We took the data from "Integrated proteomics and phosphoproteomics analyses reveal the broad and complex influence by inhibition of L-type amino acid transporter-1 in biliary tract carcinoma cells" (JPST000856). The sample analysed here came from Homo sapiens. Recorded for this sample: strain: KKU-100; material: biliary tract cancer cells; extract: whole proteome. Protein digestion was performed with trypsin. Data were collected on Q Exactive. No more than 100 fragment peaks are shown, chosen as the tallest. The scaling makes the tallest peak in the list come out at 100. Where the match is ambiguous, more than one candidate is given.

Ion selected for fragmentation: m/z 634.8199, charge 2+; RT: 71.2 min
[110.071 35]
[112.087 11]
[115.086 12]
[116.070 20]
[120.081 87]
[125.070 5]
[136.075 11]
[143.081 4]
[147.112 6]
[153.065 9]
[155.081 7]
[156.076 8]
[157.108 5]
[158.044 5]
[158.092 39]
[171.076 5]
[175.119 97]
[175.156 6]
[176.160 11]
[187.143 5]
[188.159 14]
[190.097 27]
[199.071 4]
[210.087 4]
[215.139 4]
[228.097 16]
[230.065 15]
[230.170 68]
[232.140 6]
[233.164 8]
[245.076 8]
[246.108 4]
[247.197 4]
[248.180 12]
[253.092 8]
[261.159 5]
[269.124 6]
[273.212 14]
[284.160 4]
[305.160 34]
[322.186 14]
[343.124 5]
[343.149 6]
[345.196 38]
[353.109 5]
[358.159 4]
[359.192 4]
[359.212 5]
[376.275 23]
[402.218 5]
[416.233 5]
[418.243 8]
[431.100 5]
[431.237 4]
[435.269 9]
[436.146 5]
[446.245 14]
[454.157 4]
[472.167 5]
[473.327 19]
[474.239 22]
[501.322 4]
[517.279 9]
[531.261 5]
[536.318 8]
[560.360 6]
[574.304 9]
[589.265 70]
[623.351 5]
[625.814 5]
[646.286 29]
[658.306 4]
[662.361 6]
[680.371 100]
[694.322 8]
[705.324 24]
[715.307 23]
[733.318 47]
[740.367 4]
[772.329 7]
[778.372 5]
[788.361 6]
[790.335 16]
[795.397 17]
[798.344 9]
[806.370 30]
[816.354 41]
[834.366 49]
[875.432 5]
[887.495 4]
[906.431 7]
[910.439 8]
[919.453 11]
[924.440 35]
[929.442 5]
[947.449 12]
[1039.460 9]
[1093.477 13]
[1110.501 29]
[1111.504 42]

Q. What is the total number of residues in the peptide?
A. It contains 9 residues.

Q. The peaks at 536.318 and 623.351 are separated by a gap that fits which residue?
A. The match is serine (S): gap 87.033, residue mass 87.032.

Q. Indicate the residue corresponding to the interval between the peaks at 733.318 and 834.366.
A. Gap: 101.048 | Match: threonine (T) | Residue mass: 101.048

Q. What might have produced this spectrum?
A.
1. [TMT6plex]-DEDGSTLFR, probability 0.99

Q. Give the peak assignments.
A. {"R-NH3 immonium": 112.087, "F immonium": 120.081, "y1-H2O": 157.108, "y1-NH3": 158.092, "y1": 175.119, "internal TL-CO": 187.143, "internal TL": 215.139, "internal GST-H2O": 228.097, "whole tag": 230.170, "internal LF-CO": 233.164, "internal ED": 245.076, "internal GST": 246.108, "internal LF": 261.159, "y2-NH3": 305.160, "y2": 322.186, "b1": 345.196, "internal GSTL": 359.192, "y3-NH3": 418.243, "y3": 435.269, "a2": 446.245, "b2": 474.239, "y4": 536.318, "b3": 589.265, "y5": 623.351, "p-H2O^2": 625.814, "b4": 646.286, "y6-H2O": 662.361, "y6": 680.371, "a5": 705.324, "b5-H2O": 715.307, "b5": 733.318, "y7-NH3": 778.372, "y7": 795.397, "a6": 806.370, "b6-H2O": 816.354, "b6": 834.366, "y8-H2O": 906.431, "a7": 919.453, "y8": 924.440, "b7-H2O": 929.442, "b7": 947.449}

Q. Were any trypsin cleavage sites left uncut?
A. None were missed.